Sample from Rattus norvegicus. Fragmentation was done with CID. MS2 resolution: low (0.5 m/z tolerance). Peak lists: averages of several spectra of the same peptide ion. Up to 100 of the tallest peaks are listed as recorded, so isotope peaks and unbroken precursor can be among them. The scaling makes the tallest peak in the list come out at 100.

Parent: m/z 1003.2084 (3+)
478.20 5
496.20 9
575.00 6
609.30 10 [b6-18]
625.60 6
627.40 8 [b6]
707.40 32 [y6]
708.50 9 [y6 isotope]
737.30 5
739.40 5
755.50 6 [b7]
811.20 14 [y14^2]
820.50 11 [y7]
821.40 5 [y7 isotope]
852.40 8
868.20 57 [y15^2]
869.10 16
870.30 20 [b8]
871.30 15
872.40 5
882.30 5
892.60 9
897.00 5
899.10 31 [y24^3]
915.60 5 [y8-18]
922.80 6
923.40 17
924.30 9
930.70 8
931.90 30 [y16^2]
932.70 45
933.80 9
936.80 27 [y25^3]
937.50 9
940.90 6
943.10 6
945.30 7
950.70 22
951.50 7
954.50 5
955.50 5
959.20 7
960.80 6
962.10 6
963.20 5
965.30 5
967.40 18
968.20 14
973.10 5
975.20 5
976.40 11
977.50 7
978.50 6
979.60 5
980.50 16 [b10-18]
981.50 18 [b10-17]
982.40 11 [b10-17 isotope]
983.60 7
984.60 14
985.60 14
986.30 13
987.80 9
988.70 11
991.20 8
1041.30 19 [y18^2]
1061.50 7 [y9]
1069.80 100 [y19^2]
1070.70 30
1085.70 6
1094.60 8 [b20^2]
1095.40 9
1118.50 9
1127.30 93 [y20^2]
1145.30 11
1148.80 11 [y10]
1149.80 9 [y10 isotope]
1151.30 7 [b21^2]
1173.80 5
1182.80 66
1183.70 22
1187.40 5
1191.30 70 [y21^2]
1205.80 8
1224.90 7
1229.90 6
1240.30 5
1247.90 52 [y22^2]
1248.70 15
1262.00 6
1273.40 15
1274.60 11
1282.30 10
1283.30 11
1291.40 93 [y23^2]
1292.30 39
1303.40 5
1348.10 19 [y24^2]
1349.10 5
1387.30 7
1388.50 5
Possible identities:
1) SLLLSLQDGAFQNPMMISQLLPVLNHK: 99%
Mods: none; Chemical formula: C135H223N35O38S2; Share of listed intensity explained: 51%; Backbone bonds with an ion: 15 of 26; From protein: Transcobalamin-2 (Tcn2, Q9R0D6); Protein positions: 274-300; Organism: Rattus norvegicus; Order not shown by the fragments: S1-L2, A10-F11, P14-I17, Q19-L20, P22-K27